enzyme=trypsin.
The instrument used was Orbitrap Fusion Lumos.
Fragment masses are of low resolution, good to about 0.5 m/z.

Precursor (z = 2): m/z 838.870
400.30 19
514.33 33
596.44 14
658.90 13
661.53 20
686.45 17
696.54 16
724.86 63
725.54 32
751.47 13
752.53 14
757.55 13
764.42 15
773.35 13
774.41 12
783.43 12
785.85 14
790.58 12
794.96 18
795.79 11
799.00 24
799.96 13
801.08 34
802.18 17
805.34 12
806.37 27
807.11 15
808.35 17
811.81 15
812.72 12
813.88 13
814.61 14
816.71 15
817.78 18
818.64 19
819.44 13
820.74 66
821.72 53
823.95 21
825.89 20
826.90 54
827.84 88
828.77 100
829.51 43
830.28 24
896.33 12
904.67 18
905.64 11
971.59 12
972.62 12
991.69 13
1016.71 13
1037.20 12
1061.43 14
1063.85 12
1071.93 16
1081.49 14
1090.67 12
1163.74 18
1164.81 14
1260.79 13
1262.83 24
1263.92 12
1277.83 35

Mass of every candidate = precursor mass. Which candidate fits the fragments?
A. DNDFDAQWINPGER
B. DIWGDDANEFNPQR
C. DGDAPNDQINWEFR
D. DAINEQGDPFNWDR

B: DIWGDDANEFNPQR. Matched b and y ions by option: 1 for A, 12 for B, 2 for C and 1 for D.

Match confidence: very strong
Assigned peaks:
| m/z | ion |
|---|---|
| 400.30 | y(3) |
| 514.33 | y(4) |
| 661.53 | y(5) |
| 724.86 | y(12)(2+) |
| 790.58 | y(6) |
| 829.51 | prec-18(2+) |
| 904.67 | y(7) |
| 905.64 | y(7)+i |
| 1016.71 | b(9) |
| 1090.67 | y(9) |
| 1163.74 | b(10) |
| 1164.81 | b(10)+i |
| 1260.79 | b(11)-17 |
| 1262.83 | y(11) |
| 1263.92 | y(11)+i |
| 1277.83 | b(11) |